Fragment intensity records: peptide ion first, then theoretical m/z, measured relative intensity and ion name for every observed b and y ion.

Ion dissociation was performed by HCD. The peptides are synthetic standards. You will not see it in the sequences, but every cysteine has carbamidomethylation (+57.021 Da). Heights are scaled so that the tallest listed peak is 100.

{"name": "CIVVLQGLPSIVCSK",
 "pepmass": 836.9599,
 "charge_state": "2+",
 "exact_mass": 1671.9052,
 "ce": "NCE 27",
 "Mz": [147.113, 234.145, 274.122, 373.190, 394.175, 472.259, 493.244, 585.343, 601.334, 606.328, 693.360, 700.403, 713.401, 770.423, 790.413, 883.507, 903.497, 960.518, 1088.577, 1201.661, 1300.729, 1399.798],
 "RelativeIntensity": [2.0, 5.0, 65.0, 87.0, 20.0, 56.0, 17.0, 22.0, 2.0, 3.0, 3.0, 2.0, 9.0, 14.0, 100.0, 14.0, 17.0, 92.0, 50.0, 66.0, 41.0, 20.0],
 "annotation": ["y(1)", "y(2)", "b(2)", "b(3)", "y(3)", "b(4)", "y(4)", "b(5)", "y(11)²⁺", "y(5)", "y(6)", "y(13)²⁺", "b(6)", "b(7)", "y(7)", "b(8)", "y(8)", "y(9)", "y(10)", "y(11)", "y(12)", "y(13)"]}

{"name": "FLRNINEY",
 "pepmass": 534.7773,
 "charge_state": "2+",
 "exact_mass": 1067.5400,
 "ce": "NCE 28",
 "Mz": [182.081, 261.160, 379.719, 417.261, 444.240, 531.304, 644.388, 758.431, 808.395, 887.473, 921.479],
 "RelativeIntensity": [66.0, 9.0, 18.0, 10.0, 23.0, 21.0, 47.0, 100.0, 27.0, 100.0, 6.0],
 "annotation": ["y(1)", "b(2)", "b(6)²⁺", "b(3)", "b(7)²⁺", "b(4)", "b(5)", "b(6)", "y(6)", "b(7)", "y(7)"]}

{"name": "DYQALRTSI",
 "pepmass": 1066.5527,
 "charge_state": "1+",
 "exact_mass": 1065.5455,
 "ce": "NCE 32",
 "Mz": [279.098, 320.182, 407.156, 476.283, 478.193, 589.367, 591.277, 660.404, 747.378, 788.462, 848.426, 935.458, 951.526],
 "RelativeIntensity": [5.0, 2.0, 23.0, 5.0, 36.0, 3.0, 8.0, 3.0, 19.0, 3.0, 4.0, 6.0, 100.0],
 "annotation": ["b(2)", "y(3)", "b(3)", "y(4)", "b(4)", "y(5)", "b(5)", "y(6)", "b(6)", "y(7)", "b(7)", "b(8)", "y(8)"]}

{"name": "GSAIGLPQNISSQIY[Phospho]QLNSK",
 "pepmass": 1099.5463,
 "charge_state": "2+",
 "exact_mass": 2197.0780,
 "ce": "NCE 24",
 "Mz": [234.145, 348.188, 386.203, 499.287, 589.330, 832.360, 850.406, 906.948, 935.459, 951.526, 992.001, 1160.535, 1247.567, 1474.694, 1699.805],
 "RelativeIntensity": [3.0, 4.0, 12.0, 16.0, 4.0, 12.0, 100.0, 12.0, 26.0, 11.0, 15.0, 11.0, 32.0, 4.0, 32.0],
 "annotation": ["y(2)", "y(3)", "b(5)", "b(6)", "y(5)", "y(6)", "y(14)²⁺", "y(15)²⁺", "y(16)²⁺", "b(10)", "y(17)²⁺", "y(9)", "y(10)", "y(12)", "y(14)"]}

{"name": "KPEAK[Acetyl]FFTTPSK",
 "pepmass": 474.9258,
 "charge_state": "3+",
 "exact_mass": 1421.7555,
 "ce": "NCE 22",
 "Mz": [147.113, 216.626, 226.155, 234.145, 267.150, 298.674, 331.198, 340.684, 372.208, 414.219, 426.235, 432.245, 445.742, 496.266, 499.271, 533.293, 596.340, 638.832, 647.838, 680.361, 743.409, 827.430, 890.477, 991.525],
 "RelativeIntensity": [4.0, 1.0, 3.0, 1.0, 10.0, 46.0, 37.0, 22.0, 19.0, 9.0, 4.0, 38.0, 15.0, 13.0, 1.0, 100.0, 72.0, 4.0, 3.0, 72.0, 69.0, 29.0, 10.0, 1.0],
 "annotation": ["y(1)", "y(4)²⁺", "b(2)", "y(2)", "y(5)²⁺", "b(5)²⁺", "y(3)", "y(6)²⁺", "b(6)²⁺", "y(7)²⁺", "b(4)", "y(4)", "b(7)²⁺", "b(8)²⁺", "y(8)²⁺", "y(5)", "b(5)", "b(11)²⁺", "y(11)²⁺", "y(6)", "b(6)", "y(7)", "b(7)", "b(8)"]}

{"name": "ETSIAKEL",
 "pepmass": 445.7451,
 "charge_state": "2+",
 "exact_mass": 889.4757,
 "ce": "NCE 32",
 "Mz": [132.102, 231.098, 261.145, 287.184, 318.130, 330.700, 389.239, 460.277, 573.361, 630.346, 660.393, 759.388, 761.440],
 "RelativeIntensity": [24.0, 12.0, 9.0, 3.0, 2.0, 1.0, 53.0, 100.0, 16.0, 3.0, 29.0, 3.0, 2.0],
 "annotation": ["y(1)", "b(2)", "y(2)", "y(5)²⁺", "b(3)", "y(6)²⁺", "y(3)", "y(4)", "y(5)", "b(6)", "y(6)", "b(7)", "y(7)"]}

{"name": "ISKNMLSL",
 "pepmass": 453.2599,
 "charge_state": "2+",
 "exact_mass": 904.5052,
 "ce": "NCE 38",
 "Mz": [132.102, 201.123, 219.134, 287.655, 329.218, 332.218, 443.261, 463.258, 574.302, 577.301, 687.386, 705.396, 774.418, 792.428],
 "RelativeIntensity": [100.0, 40.0, 91.0, 2.0, 7.0, 3.0, 28.0, 2.0, 41.0, 1.0, 4.0, 8.0, 5.0, 9.0],
 "annotation": ["y(1)", "b(2)", "y(2)", "b(5)²⁺", "b(3)", "y(3)", "b(4)", "y(4)", "b(5)", "y(5)", "b(6)", "y(6)", "b(7)", "y(7)"]}

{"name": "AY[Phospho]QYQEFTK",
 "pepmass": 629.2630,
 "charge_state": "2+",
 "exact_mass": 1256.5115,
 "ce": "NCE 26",
 "Mz": [147.113, 248.160, 315.074, 395.229, 443.133, 472.230, 593.744, 606.196, 652.330, 734.255, 815.393, 863.297, 943.452, 1010.366, 1111.413, 1186.482],
 "RelativeIntensity": [18.0, 22.0, 100.0, 27.0, 61.0, 5.0, 6.0, 17.0, 41.0, 7.0, 89.0, 6.0, 74.0, 4.0, 3.0, 11.0],
 "annotation": ["y(1)", "y(2)", "b(2)", "y(3)", "b(3)", "y(7)²⁺", "y(8)²⁺", "b(4)", "y(5)", "b(5)", "y(6)", "b(6)", "y(7)", "b(7)", "b(8)", "y(8)"]}

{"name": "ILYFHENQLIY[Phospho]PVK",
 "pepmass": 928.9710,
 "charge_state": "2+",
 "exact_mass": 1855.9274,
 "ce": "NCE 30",
 "Mz": [147.113, 227.175, 343.234, 390.239, 523.259, 586.264, 660.821, 674.366, 699.348, 734.355, 757.858, 803.409, 812.432, 815.887, 872.429, 917.452, 1045.510, 1054.533, 1158.594, 1183.576, 1271.678, 1320.635, 1467.703, 1514.708, 1630.766],
 "RelativeIntensity": [41.0, 61.0, 100.0, 35.0, 19.0, 91.0, 76.0, 12.0, 28.0, 52.0, 7.0, 18.0, 11.0, 73.0, 28.0, 13.0, 42.0, 44.0, 53.0, 37.0, 40.0, 45.0, 10.0, 33.0, 8.0],
 "annotation": ["y(1)", "b(2)", "y(3)", "b(3)", "b(8)²⁺", "y(4)", "y(10)²⁺", "b(5)", "y(5)", "y(11)²⁺", "b(11)²⁺", "b(6)", "y(6)", "y(12)²⁺", "y(13)²⁺", "b(7)", "b(8)", "y(8)", "b(9)", "y(9)", "b(10)", "y(10)", "y(11)", "b(11)", "y(12)"]}

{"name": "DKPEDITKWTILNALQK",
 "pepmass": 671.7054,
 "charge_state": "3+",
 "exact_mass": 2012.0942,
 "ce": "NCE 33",
 "Mz": [147.113, 230.150, 244.129, 275.171, 341.182, 388.255, 459.293, 470.225, 573.336, 585.251, 607.866, 658.390, 664.348, 686.420, 698.336, 714.932, 720.890, 772.446, 777.912, 799.383, 799.504, 836.967, 885.493, 900.551, 927.478, 1086.631, 1214.726, 1315.773, 1428.857],
 "RelativeIntensity": [40.4, 26.9, 53.9, 48.1, 3.8, 32.7, 28.9, 3.8, 57.7, 13.5, 5.8, 3.8, 5.8, 94.2, 9.6, 3.8, 3.8, 15.4, 3.8, 7.7, 63.5, 26.9, 100.0, 98.1, 21.2, 71.1, 15.4, 17.3, 3.8],
 "annotation": ["y(1)", "y(4)²⁺", "b(2)", "y(2)", "b(3)", "y(3)", "y(4)", "b(4)", "y(5)", "b(5)", "y(10)²⁺", "y(11)²⁺", "b(11)²⁺", "y(6)", "b(6)", "y(12)²⁺", "b(12)²⁺", "y(13)²⁺", "b(13)²⁺", "b(7)", "y(7)", "y(14)²⁺", "y(15)²⁺", "y(8)", "b(8)", "y(9)", "y(10)", "y(11)", "y(12)"]}

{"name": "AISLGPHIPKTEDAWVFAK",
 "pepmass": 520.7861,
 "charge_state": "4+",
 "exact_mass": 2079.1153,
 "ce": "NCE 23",
 "Mz": [185.128, 565.967, 603.661, 632.672, 646.338, 670.367, 848.446],
 "RelativeIntensity": [8.0, 5.0, 3.0, 100.0, 2.0, 6.0, 1.0],
 "annotation": ["b(2)", "y(15)³⁺", "y(16)³⁺", "y(17)³⁺", "y(11)²⁺", "y(18)³⁺", "y(15)²⁺"]}

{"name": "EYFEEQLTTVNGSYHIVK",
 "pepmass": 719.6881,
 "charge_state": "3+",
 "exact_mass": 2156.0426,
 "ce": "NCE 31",
 "Mz": [147.113, 246.181, 293.113, 359.265, 402.224, 440.182, 459.246, 496.324, 508.780, 569.224, 609.828, 659.388, 666.370, 698.267, 746.420, 794.920, 803.441, 826.325, 859.441, 917.484, 932.976, 939.409, 1016.552, 1117.600, 1218.648, 1331.732, 1459.790],
 "RelativeIntensity": [15.0, 19.0, 31.0, 13.0, 3.0, 6.0, 10.0, 18.0, 5.0, 4.0, 11.0, 10.0, 4.0, 3.0, 8.0, 8.0, 41.0, 7.0, 8.0, 100.0, 9.0, 5.0, 35.0, 40.0, 45.0, 13.0, 1.0],
 "annotation": ["y(1)", "y(2)", "b(2)", "y(3)", "y(7)²⁺", "b(3)", "y(8)²⁺", "y(4)", "y(9)²⁺", "b(4)", "y(11)²⁺", "y(5)", "y(12)²⁺", "b(5)", "y(6)", "y(14)²⁺", "y(7)", "b(6)", "y(15)²⁺", "y(8)", "y(16)²⁺", "b(7)", "y(9)", "y(10)", "y(11)", "y(12)", "y(13)"]}

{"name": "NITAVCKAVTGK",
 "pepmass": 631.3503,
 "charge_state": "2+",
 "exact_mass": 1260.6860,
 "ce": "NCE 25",
 "Mz": [147.113, 204.134, 228.134, 305.182, 329.182, 382.210, 400.219, 404.250, 431.744, 467.263, 475.287, 499.287, 517.787, 574.329, 603.382, 659.318, 763.413, 787.413, 858.450, 862.482, 933.519, 957.519, 1034.566, 1058.566, 1115.588],
 "RelativeIntensity": [4.0, 12.0, 47.0, 20.0, 13.0, 18.0, 10.0, 5.0, 3.0, 5.0, 7.0, 7.0, 100.0, 11.0, 7.0, 2.0, 30.0, 2.0, 5.0, 26.0, 30.0, 13.0, 81.0, 6.0, 2.0],
 "annotation": ["y(1)", "y(2)", "b(2)", "y(3)", "b(3)", "y(7)²⁺", "b(4)", "y(4)", "y(8)²⁺", "y(9)²⁺", "y(5)", "b(5)", "y(10)²⁺", "y(11)²⁺", "y(6)", "b(6)", "y(7)", "b(7)", "b(8)", "y(8)", "y(9)", "b(9)", "y(10)", "b(10)", "b(11)"]}